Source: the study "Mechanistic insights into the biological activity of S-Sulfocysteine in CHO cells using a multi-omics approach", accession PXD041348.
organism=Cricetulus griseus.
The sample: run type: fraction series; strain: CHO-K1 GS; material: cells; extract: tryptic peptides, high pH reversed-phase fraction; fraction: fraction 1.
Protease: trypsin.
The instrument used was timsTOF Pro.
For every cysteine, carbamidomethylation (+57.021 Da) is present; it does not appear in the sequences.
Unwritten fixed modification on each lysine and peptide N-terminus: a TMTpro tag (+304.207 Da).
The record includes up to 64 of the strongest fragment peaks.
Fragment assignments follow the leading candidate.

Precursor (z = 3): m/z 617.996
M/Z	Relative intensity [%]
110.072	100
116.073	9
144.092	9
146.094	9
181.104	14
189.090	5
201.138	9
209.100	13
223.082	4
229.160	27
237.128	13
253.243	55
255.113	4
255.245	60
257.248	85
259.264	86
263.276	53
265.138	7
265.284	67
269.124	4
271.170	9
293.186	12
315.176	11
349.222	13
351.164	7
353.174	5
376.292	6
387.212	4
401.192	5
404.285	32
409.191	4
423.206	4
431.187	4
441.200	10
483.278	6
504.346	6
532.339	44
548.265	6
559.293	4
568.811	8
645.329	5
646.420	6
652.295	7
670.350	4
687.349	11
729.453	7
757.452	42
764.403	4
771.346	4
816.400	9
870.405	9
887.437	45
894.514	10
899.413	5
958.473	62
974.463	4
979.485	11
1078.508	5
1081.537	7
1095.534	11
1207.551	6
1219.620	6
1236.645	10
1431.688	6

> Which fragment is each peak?
110.072  immonium H
376.292  a1
404.285  b1
483.278  b6^2+
504.346  a2
532.339  b2
548.265  y9^2+
559.293  y4
687.349  y5
757.452  b4
816.400  y6
870.405  y7-17
887.437  y7
894.514  b5
958.473  y8
1078.508  y9-17
1095.534  y9
1431.688  y12-17

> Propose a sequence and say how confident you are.
#1 VQPQHAAEQQQQR, probability 99%

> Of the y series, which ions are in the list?
y4, y5, y6, y7, y8 and y9.